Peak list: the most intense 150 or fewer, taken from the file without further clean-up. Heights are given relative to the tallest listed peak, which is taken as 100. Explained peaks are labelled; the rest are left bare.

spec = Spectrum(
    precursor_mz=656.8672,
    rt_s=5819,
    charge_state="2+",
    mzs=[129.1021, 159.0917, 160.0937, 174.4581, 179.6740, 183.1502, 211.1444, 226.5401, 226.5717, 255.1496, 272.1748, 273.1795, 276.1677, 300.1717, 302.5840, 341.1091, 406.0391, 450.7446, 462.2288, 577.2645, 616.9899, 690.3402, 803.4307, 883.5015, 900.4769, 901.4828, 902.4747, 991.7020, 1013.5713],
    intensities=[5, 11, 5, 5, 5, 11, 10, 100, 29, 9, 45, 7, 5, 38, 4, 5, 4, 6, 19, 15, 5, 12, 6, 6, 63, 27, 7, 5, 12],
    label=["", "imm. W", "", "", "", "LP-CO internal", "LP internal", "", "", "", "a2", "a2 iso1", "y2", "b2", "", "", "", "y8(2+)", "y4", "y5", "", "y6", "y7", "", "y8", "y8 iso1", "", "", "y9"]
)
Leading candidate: WLLPLLN(+0.98)GETR
Posterior probability: 0.99
Not ruled out: none
PTMs: deamidation on N7; Formula: C61H97N15O17; Calculated mass: 1311.7187 Da; Precursor error: +0.9 ppm; Intensity explained: 59%; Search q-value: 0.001; From protein: Acyl-CoA dehydrogenase NM domain-like protein (FOMPIDRAFT_1022729, S8FX83); Measured neutral mass: 1311.720 Da; Order taken from the database: W1-L2, G8-E9, T10-R11

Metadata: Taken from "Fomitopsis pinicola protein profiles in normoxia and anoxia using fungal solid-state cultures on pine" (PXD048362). Sample source (organism): Fomitopsis pinicola. Enzymatic digestion was performed using trypsin. The experiment used Orbitrap Exploris 480 as its mass spectrometer.